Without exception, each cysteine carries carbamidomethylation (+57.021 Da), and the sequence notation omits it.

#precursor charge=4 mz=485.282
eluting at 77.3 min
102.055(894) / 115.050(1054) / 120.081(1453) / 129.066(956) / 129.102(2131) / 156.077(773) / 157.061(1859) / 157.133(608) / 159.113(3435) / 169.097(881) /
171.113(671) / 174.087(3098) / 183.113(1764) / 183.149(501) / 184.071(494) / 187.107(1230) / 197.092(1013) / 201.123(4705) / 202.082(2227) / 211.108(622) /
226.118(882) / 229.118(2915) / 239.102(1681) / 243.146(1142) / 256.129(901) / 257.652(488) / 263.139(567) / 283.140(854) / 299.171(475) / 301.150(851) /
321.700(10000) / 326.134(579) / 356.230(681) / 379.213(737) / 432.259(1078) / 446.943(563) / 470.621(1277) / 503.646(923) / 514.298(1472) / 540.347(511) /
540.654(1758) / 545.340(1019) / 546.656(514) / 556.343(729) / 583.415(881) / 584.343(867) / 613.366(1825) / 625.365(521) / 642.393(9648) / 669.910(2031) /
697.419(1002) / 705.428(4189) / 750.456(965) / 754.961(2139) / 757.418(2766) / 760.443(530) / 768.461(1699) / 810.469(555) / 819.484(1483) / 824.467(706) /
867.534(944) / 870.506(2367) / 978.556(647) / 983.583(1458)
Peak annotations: 432.259 [y3 +REK], 545.340 [y4 +I], 642.393 [y5 +P], 321.700 [y5^2], 757.418 [y6 +D], 379.213 [y6^2], 870.506 [y7 +L], 983.583 [y8 +L], 556.343 [y9^2 +K], 613.366 [y10^2 +N], 669.910 [y11^2 +L], 446.943 [y11^3], 705.428 [y12^2 +A], 470.621 [y12^3], 754.961 [y13^2 +V], 503.646 [y13^3], 819.484 [y14^2 +E], 546.656 [y14^3], 202.082 [b2 +NS], 301.150 [b3 +V], 129.102 [y1-18], 625.365 [y5-17], 810.469 [y14-18^2], 184.071 [b2-18], 283.140 [b3-18], 174.087 [a2], 159.113 [int. SV-28], 169.097 [int. SV-18], 171.113 [int. VA], 187.107 [int. SV], 201.123 [int. VE-28], 211.108 [int. VE-18], 229.118 [int. VE], 243.146 [int. NK], 299.171 [int. ALN], 356.230 [int. LNK], 102.055 [imm E]
Peptide: NSVEVALNKLLDPIREK
Assignment confidence: firm
Modifications: none
Monoisotopic mass: 1937.0946 Da
Bond coverage: 13 of 16
Species: Homo sapiens
Observed mass: 1937.099 Da

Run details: The sample was prepared from Homo sapiens. Sample details: extract: whole proteome; method: triplex SILAC (light/medium/heavy), basic reversed-phase fractionation, Q Exactive; silac mix: light DMSO, medium lenalidomide 1 uM, heavy lenalidomide 10 uM; fraction: 03. Cleavage enzyme: trypsin. Frag. method: HCD.